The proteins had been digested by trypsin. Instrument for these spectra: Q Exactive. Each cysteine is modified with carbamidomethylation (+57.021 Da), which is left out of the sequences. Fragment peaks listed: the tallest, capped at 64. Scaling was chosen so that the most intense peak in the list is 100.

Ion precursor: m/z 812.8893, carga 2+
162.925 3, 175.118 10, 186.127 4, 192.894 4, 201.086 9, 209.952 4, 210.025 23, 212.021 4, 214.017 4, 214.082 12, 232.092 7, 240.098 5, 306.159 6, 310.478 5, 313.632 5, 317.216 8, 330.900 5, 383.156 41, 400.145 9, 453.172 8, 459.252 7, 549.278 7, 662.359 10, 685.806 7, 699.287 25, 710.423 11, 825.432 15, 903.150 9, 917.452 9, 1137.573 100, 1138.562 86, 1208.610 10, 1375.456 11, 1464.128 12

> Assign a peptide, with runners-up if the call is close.
1. SSGANAPSQYITAAMR [0.99]

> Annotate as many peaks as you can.
175.118 is y1+, 306.159 is y2+, 549.278 is y5+, 662.359 is y6+, 825.432 is y7+, 1137.573 is y10+, 1208.610 is y11+, 232.092 is b3+, 214.082 is b3-H2O+, 400.145 is b5-NH3+